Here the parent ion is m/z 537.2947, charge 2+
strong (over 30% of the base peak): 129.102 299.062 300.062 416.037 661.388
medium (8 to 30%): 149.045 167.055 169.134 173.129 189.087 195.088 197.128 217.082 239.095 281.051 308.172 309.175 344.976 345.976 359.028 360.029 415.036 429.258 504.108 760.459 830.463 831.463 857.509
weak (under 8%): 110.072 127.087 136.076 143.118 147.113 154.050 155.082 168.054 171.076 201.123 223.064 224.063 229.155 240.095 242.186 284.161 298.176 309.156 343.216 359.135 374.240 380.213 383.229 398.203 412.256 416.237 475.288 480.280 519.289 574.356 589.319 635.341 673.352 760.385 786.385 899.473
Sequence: SEPVSVTGAVK
Match probability: 0.99
Mods: none
Elemental formula: C46H80N12O17
Share of listed intensity explained: 24%
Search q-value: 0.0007
Taxon: Phaffia rhodozyma
Stretches of unproven order: S1-E2, G8-V10
Fragment assignments: {"147.113": "y(1)+", "374.240": "y(4)+", "475.288": "y(5)+", "574.356": "y(6)+", "661.388": "y(7)+", "760.459": "y(8)+", "857.509": "y(9)+", "429.258": "y(9)++", "217.082": "b(2)+", "129.102": "y(1)-H2O+", "229.155": "y(2)-NH3+", "189.087": "a(2)+"}

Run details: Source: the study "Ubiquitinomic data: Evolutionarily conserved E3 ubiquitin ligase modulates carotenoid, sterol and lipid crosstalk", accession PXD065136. Biological source: Phaffia rhodozyma. Experimental condition: strain: CBS 6938; genotype: wild type; material: cells; time: 12 h culture; extract: K-ε-GG ubiquitin remnant peptide enrichment. The digestion used trypsin. The spectra come from Q Exactive HF-X, and fragmentation was by HCD.